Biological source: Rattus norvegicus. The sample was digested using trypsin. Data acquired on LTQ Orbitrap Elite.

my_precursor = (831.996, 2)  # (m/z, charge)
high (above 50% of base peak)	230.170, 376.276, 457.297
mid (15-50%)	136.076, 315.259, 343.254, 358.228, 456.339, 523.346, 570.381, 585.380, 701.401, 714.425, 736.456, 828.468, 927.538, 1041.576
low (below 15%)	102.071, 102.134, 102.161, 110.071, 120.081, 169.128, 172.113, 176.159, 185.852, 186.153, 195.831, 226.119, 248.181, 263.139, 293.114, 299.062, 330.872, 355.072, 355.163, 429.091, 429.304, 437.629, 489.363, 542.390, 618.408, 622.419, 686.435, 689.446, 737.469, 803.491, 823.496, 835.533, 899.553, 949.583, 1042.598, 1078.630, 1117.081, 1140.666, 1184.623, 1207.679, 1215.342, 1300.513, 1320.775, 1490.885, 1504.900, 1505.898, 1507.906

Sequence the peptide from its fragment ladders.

Taking the precursor at m/z 831.996 with its charge of 2+, we get a neutral mass of 1661.977 Da.

Take water plus a proton (19.018) as the start and read the y series from the C-terminus:
y1 376.276: +357.258 = K(+229.16)
y2 523.346: +147.070 = F
y3 622.419: +99.073 = V
y4 736.456: +114.037 = N
y5 835.533: +99.077 = V
y6 949.583: +114.050 = N
Gap between the last y ion and the whole peptide (MH+): 713.40 = an unresolved gap

b series, N-terminal residue first, counted from a proton (1.007):
b1 343.254: +342.247 = L/I with the terminal +229.16
b2 456.339: +113.085 = L/I
b3 585.380: +129.041 = E
b4 714.425: +129.045 = E
b5 828.468: +114.043 = N
b6 927.538: +99.070 = V
b7 1041.576: +114.038 = N
The last b ion falls 603.40 short of MH+ minus water, which corresponds to an unresolved gap

Record: peptide (tmt)-LLEENVNVFK(tmt), matched; mass 1661.976 Da, calculated. Note that the steps do not separate L from I.

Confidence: 99%
Matched peaks:
| m/z | ion |
|---|---|
| 120.081 | immonium F |
| 230.170 | cleaved tag |
| 315.259 | a1+ |
| 343.254 | b1+ |
| 376.276 | y1+ |
| 456.339 | b2+ |
| 523.346 | y2+ |
| 585.380 | b3+ |
| 622.419 | y3+ |
| 686.435 | a4+ |
| 714.425 | b4+ |
| 736.456 | y4+ |
| 823.496 | prec-NH3++ |
| 828.468 | b5+ |
| 835.533 | y5+ |
| 927.538 | b6+ |
| 949.583 | y6+ |
| 1041.576 | b7+ |
| 1140.666 | b8+ |